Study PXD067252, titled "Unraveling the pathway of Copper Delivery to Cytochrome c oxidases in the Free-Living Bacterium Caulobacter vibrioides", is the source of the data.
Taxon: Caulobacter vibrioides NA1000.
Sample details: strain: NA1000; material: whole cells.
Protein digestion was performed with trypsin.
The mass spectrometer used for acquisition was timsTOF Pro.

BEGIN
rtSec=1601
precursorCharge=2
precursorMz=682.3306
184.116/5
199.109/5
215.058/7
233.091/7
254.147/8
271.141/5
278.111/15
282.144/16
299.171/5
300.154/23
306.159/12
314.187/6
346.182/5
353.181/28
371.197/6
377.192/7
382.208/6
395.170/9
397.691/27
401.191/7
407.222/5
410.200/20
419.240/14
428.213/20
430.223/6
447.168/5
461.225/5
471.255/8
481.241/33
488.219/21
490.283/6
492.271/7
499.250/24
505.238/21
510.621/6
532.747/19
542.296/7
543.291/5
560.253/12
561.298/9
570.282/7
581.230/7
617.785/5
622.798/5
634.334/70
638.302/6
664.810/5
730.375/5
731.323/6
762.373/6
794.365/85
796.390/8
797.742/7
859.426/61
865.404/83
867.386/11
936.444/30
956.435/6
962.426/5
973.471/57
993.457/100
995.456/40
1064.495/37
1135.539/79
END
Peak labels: 271.141 = internal AAGA, 282.144 = b3-H2O, 299.171 = internal VAAG, 300.154 = b3, 306.159 = y2, 353.181 = b4-H2O, 371.197 = b4, 397.691 = y7²⁺, 410.200 = b5-H2O, 419.240 = y3, 428.213 = b5, 471.255 = a6, 481.241 = b6-H2O, 488.219 = y10-H2O²⁺, 490.283 = y4, 499.250 = b6, 532.747 = y11²⁺, 542.296 = a7, 570.282 = b7, 634.334 = y6, 794.365 = y7, 865.404 = y8, 936.444 = y9, 993.457 = y10, 1064.495 = y11, 1135.539 = y12
Proposed peptide: EVAAGAAC[Carbamidomethyl]GSALMR (confidence 99%)
Mass error: +6.0 ppm
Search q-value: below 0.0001
From protein: tRNA-dihydrouridine synthase (CCNA_01813, A0A0H3CAD3)
Location: 108-121
Measured neutral mass: 1362.647 Da